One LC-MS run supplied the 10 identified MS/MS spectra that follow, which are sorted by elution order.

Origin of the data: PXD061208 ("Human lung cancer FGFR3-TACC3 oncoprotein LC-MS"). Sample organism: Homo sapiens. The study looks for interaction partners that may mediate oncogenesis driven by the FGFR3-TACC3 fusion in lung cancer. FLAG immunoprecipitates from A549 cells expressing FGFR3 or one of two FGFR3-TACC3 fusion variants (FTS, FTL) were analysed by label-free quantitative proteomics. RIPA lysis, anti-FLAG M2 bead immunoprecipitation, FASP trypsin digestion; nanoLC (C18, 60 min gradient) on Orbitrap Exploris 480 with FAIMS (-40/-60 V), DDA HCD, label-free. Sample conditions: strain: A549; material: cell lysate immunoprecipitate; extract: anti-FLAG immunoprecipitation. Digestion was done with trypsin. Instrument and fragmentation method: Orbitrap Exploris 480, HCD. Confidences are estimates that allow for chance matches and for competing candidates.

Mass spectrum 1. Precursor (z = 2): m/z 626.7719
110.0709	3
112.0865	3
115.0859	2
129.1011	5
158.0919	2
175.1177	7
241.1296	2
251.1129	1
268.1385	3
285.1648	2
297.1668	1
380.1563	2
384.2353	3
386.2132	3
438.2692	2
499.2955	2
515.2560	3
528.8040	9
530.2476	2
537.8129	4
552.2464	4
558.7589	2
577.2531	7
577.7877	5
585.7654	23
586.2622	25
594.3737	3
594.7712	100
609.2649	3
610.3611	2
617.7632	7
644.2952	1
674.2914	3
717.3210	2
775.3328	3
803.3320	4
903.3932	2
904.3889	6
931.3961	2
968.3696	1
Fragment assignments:
* 175.1177 = y1 +R
* 968.3696 = y7
* 285.1648 = b2 +QR
* 674.2914 = b5 +EME
* 803.3320 = b6 +E
* 931.3961 = b7 +Q
* 158.0919 = y1-NH3
* 515.2560 = y4-CH4SO
* 644.2952 = y5-CH4SO
* 268.1385 = b2-NH3
* 386.2132 = a3
* 775.3328 = a6
* 903.3932 = a7
* 594.7712 = parent-CH4SO++
* 617.7632 = parent-H2O++
* 112.0865 = Imm-R-NH3
Plausible peptides:
#1 QREMEEQM[Oxidation]R (confidence 90%)
Precursor mass error: -3.5 ppm | Share of listed intensity explained: 55% | Protein match: Splicing factor, proline- and glutamine-rich (SFPQ, P23246)

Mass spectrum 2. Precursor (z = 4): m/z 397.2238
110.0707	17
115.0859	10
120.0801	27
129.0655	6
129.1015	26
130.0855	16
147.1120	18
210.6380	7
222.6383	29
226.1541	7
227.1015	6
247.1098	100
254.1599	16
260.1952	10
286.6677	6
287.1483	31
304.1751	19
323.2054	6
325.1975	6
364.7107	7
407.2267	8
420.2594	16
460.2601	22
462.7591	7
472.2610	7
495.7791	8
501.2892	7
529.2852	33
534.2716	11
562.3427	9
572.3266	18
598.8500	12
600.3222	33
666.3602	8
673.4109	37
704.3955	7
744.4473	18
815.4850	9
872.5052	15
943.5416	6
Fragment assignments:
* 147.1120 = y1 +K
* 260.1952 = y2 +I
* 364.7107 = y6++
* 129.1015 = y1-H2O
* 130.0855 = y1-NH3
* 704.3955 = b6-NH3
* 534.2716 = b9-NH3++
* 110.0707 = Imm-H
Plausible peptides:
#1 QSLVHRHPELEIK (confidence 90%)
Precursor mass error: -4.7 ppm | Share of listed intensity explained: 17% | Protein match: DNA-binding protein SMUBP-2 (IGHMBP2, P38935)

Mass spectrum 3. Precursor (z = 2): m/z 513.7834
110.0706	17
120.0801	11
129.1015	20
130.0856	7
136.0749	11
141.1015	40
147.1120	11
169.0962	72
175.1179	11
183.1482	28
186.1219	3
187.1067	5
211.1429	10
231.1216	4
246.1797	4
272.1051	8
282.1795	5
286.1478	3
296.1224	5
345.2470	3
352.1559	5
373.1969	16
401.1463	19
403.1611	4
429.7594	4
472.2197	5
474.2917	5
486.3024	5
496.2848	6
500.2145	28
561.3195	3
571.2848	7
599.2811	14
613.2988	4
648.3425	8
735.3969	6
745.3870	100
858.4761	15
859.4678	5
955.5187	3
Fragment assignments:
* 147.1120 = y1 +K
* 246.1797 = y2 +V
* 345.2470 = y3 +V
* 474.2917 = y4 +E
* 745.3870 = y6 +PC[+71.0371]
* 373.1969 = y6++
* 858.4761 = y7 +I
* 955.5187 = y8 +P
* 169.0962 = b2 +AP
* 282.1795 = b3 +I
* 129.1015 = y1-H2O
* 130.0856 = y1-NH3
* 141.1015 = a2
* 183.1482 = internal PI-CO
* 211.1429 = internal PI
* 272.1051 = internal PC[+71.0371]
* 401.1463 = internal PC[+71.0371]E
* 403.1611 = internal C[+71.0371]EV
* 500.2145 = internal PC[+71.0371]EV
* 599.2811 = internal PC[+71.0371]EVV
Plausible peptides:
#1 APIPC[+71.0371]EVVK (confidence 90%)
Protein match: AT-rich interactive domain-containing protein 2 (ARID2, Q68CP9)

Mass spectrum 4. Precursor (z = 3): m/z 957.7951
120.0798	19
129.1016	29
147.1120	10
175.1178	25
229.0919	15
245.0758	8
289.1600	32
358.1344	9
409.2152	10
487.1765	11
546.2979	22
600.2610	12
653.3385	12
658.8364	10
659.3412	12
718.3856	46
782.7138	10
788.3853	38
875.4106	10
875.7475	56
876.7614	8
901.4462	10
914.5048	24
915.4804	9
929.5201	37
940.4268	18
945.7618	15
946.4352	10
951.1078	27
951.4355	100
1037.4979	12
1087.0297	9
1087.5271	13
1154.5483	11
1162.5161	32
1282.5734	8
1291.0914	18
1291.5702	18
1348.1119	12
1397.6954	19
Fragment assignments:
* 147.1120 = y1 +K
* 718.3856 = y6
* 914.5048 = y8 +PV
* 1397.6954 = y12
* 1037.4979 = y18++
* 1087.0297 = y19++ +V
* 229.0919 = b2 +NN
* 358.1344 = b3 +E
* 487.1765 = b4 +E
* 600.2610 = b5 +L
* 129.1016 = y1-H2O
* 120.0798 = Imm-F
* 1087.5271 = y19++ 13C
Plausible peptides:
#1 NNEELVVSASC[+71.0371]KEPEQEPVPAQFQK (confidence 90%)
Protein match: Zinc finger protein 512 (ZNF512, Q96ME7)

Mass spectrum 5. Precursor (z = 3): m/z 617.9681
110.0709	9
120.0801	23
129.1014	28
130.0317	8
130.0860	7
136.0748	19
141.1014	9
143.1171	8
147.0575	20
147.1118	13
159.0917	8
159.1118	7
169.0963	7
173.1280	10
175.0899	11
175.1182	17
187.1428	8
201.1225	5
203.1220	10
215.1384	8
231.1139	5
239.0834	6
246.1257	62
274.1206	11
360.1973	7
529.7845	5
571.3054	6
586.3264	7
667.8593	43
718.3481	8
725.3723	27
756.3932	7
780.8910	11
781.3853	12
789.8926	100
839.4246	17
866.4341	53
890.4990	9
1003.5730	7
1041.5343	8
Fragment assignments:
* 175.1182 = y1 +R
* 360.1973 = y3 +GQ
* 718.3481 = y6 +TQE
* 529.7845 = y9++ +ARI
* 586.3264 = y10++ +L
* 667.8593 = y11++ +Y
* 725.3723 = y12++ +D
* 789.8926 = y13++ +E
* 839.4246 = y14++ +V
* 274.1206 = b2 +C[+71.0371]V
* 1041.5343 = y9-NH3
* 780.8910 = y13-H2O++
* 781.3853 = y13-NH3++
* 147.0575 = a1
* 246.1257 = a2
* 187.1428 = internal IT-CO
* 215.1384 = internal IT
* 136.0748 = Imm-Y
Plausible peptides:
#1 C[+71.0371]VEDYLARITQEGQR (confidence 90%)
Protein match: Transforming acidic coiled-coil-containing protein 3 (TACC3, Q9Y6A5)

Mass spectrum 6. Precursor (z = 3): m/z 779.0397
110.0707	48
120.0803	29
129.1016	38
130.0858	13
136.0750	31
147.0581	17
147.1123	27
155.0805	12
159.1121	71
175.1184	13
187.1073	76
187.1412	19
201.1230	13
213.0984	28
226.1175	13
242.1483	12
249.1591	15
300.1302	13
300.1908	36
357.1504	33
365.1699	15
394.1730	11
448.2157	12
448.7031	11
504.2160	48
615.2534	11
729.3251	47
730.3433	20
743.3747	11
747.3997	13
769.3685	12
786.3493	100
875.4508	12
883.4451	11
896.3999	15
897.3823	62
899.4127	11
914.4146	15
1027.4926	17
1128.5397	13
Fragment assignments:
* 213.0984 = y2 +HG
* 300.1302 = y3 +S
* 357.1504 = y4 +G
* 504.2160 = y5 +F
* 729.3251 = y7 +PQ
* 365.1699 = y7++
* 786.3493 = y8 +G
* 914.4146 = y9 +Q
* 1027.4926 = y10 +L
* 1128.5397 = y11 +T
* 187.1073 = b2 +SV
* 300.1908 = b3 +L
* 747.3997 = b7
* 875.4508 = b9 +GA
* 615.2534 = y6-NH3
* 896.3999 = y9-H2O
* 897.3823 = y9-NH3
* 448.7031 = y9-H2O++
* 899.4127 = y18-H2O++
* 159.1121 = a2
* 155.0805 = internal GP
* 226.1175 = internal PQ
* 242.1483 = internal LQ
* 448.2157 = internal LYGN
* 110.0707 = Imm-H
* 120.0803 = Imm-F
* 136.0750 = Imm-Y
Plausible peptides:
#1 SVLYGNLGAASC[+71.0371]TLQGPQFGSHG (confidence 90%)
Protein match: tRNA pseudouridine synthase-like 1 (PUSL1, Q8N0Z8)

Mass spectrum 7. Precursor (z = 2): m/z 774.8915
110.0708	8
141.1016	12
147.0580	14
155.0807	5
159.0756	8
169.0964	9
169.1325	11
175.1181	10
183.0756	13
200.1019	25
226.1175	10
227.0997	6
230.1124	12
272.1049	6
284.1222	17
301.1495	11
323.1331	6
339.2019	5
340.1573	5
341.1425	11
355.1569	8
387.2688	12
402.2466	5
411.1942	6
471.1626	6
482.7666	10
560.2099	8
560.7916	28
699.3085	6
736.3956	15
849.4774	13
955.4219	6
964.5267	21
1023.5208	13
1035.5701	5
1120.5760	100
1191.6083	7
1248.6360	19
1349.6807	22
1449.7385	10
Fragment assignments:
* 175.1181 = y1 +R
* 387.2688 = y3 +IV
* 736.3956 = y6 +SFD
* 849.4774 = y7 +L
* 1023.5208 = y8 +C[+71.0371]
* 1120.5760 = y9 +P
* 560.7916 = y9++
* 1191.6083 = y10 +A
* 1248.6360 = y11 +G
* 1349.6807 = y12 +T
* 200.1019 = b2 +AQ
* 301.1495 = b3 +T
* 183.0756 = b2-NH3
* 284.1222 = b3-NH3
* 340.1573 = b4-H2O
* 341.1425 = b4-NH3
* 411.1942 = b5-H2O
* 141.1016 = internal AP-CO
* 159.0756 = internal TG
* 169.0964 = internal AP
* 226.1175 = internal GAP
* 230.1124 = internal QT
* 272.1049 = internal PC[+71.0371]
Plausible peptides:
#1 AQTGAPC[+71.0371]LSFDIVR (confidence 90%)
Protein match: Glutamate-rich WD repeat-containing protein 1 (GRWD1, Q9BQ67)

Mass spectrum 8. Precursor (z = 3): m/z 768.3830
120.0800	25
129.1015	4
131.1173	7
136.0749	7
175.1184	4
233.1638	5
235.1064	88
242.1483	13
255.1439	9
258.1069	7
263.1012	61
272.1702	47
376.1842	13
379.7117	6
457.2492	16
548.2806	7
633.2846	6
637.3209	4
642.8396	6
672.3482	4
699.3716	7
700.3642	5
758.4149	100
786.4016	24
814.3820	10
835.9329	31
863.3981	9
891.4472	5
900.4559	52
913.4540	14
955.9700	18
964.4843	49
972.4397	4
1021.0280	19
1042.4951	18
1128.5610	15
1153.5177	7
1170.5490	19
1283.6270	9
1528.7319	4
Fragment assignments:
* 175.1184 = y1 +R
* 272.1702 = y2 +P
* 548.2806 = y4 +FE
* 758.4149 = y6 +PI
* 379.7117 = y6++
* 1128.5610 = y10
* 642.8396 = y11++ +R
* 699.3716 = y12++ +L
* 786.4016 = y13++ +C[+71.0371]
* 835.9329 = y14++ +V
* 900.4559 = y15++ +E
* 964.4843 = y16++ +Q
* 1021.0280 = y17++ +L
* 263.1012 = b2 +DF
* 376.1842 = b3 +L
* 633.2846 = b5 +QE
* 255.1439 = y2-NH3
* 891.4472 = y15-H2O++
* 955.9700 = y16-NH3++
* 235.1064 = a2
* 242.1483 = internal LQ
* 258.1069 = internal QE
* 120.0800 = Imm-F
Plausible peptides:
#1 DFLQEVC[+71.0371]LRPSADPIFEPR (confidence 90%)
Protein match: Bromodomain adjacent to zinc finger domain protein 2A (BAZ2A, Q9UIF9)

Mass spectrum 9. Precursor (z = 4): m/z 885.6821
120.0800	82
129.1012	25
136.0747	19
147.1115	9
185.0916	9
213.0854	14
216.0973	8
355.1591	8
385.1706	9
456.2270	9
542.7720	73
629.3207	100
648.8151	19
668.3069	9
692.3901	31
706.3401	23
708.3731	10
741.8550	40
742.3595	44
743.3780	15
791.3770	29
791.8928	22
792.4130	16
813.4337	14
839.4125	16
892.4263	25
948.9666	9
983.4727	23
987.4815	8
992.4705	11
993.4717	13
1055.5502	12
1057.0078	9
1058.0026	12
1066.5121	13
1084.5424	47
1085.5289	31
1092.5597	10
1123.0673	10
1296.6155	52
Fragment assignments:
* 147.1115 = y1 +K
* 629.3207 = y5
* 813.4337 = y7 +AL
* 987.4815 = y8 +C[+71.0371]
* 1084.5424 = y9 +P
* 542.7720 = y9++
* 1296.6155 = y11 +PD
* 648.8151 = y11++
* 708.3731 = b6
* 839.4125 = b7 +M
* 993.4717 = b9 +PG
* 1092.5597 = b10 +V
* 706.3401 = b13++ +GDF
* 741.8550 = b14++ +A
* 791.3770 = b15++ +V
* 892.4263 = b17++ +SD
* 948.9666 = b18++ +I
* 992.4705 = b19++ +S
* 129.1012 = y1-H2O
* 1066.5121 = y9-H2O
* 983.4727 = b19-H2O++
* 1057.0078 = b20-H2O++
* 185.0916 = internal PD-CO
* 213.0854 = internal PD
* 216.0973 = internal SQ
* 355.1591 = internal PEQ
* 456.2270 = internal PC[+71.0371]AL
* 668.3069 = internal PDPC[+71.0371]AL
* 120.0800 = Imm-F
* 742.3595 = b14++ 13C
Plausible peptides:
#1 NKSQIHMPGVGDFAVSDISFLPDPC[+71.0371]ALPEQQK (confidence 90%)
Protein match: Ribosome biogenesis protein BMS1 homolog (BMS1, Q14692)

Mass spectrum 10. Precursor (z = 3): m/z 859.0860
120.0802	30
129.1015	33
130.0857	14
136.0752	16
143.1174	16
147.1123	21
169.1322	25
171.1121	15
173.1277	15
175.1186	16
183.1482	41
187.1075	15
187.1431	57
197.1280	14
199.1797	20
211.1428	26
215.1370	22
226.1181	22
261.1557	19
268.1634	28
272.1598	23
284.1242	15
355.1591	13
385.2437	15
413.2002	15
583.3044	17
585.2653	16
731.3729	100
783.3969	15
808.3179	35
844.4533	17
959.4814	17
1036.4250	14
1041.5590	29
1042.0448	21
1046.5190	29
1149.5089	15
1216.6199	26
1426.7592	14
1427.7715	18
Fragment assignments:
* 147.1123 = y1 +K
* 731.3729 = y7
* 844.4533 = y8 +I
* 959.4814 = y9 +D
* 1046.5190 = y10 +S
* 1216.6199 = y12 +GL
* 1426.7592 = y14 +PI
* 808.3179 = b6
* 1036.4250 = b8 +PM
* 1149.5089 = b9 +L
* 129.1015 = y1-H2O
* 130.0857 = y1-NH3
* 268.1634 = internal PIG
* 284.1242 = internal PGE
* 355.1591 = internal PGEA
* 413.2002 = internal SDIP
* 583.3044 = internal PIGLSD
* 585.2653 = internal PGEAMV
* 136.0752 = Imm-Y
* 1427.7715 = y14 13C
Plausible peptides:
#1 VYC[+71.0371]ENQPMLPIGLSDIPGEAMVK (confidence 90%)
Protein match: Casein kinase II subunit beta (CSNK2B, P67870)